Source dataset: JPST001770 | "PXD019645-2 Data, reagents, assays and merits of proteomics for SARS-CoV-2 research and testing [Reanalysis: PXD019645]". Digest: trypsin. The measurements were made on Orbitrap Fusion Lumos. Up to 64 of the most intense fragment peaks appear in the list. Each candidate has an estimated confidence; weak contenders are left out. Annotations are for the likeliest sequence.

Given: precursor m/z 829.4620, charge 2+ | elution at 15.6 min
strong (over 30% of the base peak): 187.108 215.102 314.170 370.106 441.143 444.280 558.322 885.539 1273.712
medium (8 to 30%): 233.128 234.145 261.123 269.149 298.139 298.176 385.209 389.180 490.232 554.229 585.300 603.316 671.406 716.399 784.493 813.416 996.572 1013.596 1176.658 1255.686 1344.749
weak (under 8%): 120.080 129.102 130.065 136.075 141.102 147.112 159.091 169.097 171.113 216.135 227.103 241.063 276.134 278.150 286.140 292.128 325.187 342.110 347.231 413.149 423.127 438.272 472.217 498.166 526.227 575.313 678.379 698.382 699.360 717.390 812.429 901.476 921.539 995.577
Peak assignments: 129.102 (y_1-H2O), 136.075 (imm(Y)), 141.102 (internal AP-CO), 147.112 (y_1), 169.097 (internal AP), 171.113 (internal VA), 187.108 (a_2), 215.102 (b_2), 216.135 (y_2-H2O), 233.128 (internal PY-CO), 234.145 (y_2), 261.123 (internal PY), 292.128 (internal YQ), 298.176 (internal PLS), 314.170 (b_3), 325.187 (internal LNP), 347.231 (y_3), 385.209 (b_4), 389.180 (internal PYQ), 438.272 (internal LLNP), 444.280 (y_4), 490.232 (internal PYQT), 558.322 (y_5), 603.316 (internal PYQTL), 671.406 (y_6), 716.399 (internal PYQTLL), 784.493 (y_7), 885.539 (y_8), 996.572 (y_9-NH3), 1013.596 (y_9), 1176.658 (y_10), 1273.712 (y_11), 1344.749 (y_12)
Likeliest peptide: DVVAPYQTLLNPLSK
Conf.: near certain
Could also be: n/a
Formula: C76H124N18O23 | Calculated mass: 1656.9087 Da | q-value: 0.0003